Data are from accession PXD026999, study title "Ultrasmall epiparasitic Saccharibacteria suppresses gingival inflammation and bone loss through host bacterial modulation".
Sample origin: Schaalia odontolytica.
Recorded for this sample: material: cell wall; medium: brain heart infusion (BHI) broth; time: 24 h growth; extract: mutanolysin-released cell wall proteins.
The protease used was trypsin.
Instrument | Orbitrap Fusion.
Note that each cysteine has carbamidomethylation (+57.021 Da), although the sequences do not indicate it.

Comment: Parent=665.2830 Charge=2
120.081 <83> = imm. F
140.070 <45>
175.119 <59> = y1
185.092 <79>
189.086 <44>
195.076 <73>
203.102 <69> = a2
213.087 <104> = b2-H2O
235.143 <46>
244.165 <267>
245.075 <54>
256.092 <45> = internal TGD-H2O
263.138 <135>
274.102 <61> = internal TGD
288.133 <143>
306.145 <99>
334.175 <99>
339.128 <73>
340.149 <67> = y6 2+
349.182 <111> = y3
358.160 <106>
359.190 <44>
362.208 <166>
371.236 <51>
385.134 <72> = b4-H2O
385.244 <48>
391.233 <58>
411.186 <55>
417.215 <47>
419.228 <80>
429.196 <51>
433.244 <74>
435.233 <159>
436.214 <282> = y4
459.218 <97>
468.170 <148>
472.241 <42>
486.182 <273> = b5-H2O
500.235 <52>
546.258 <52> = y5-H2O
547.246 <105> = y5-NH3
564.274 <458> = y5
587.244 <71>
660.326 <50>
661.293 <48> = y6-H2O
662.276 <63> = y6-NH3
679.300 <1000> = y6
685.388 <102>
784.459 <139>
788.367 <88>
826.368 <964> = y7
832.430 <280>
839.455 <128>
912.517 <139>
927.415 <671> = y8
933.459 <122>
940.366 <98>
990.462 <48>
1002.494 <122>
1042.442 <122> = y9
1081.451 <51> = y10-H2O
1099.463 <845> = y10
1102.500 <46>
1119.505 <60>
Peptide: ETGDTFDQSSSR, almost certain, 99%
Modifications: none
Formula: C52H80N16O25
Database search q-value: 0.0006
Protein match: Argininosuccinate synthase (argG, A0A0V8RT61)
Location: 369-380
Neutral mass: 1328.551 Da
Residues the ladder does not order: E1-T2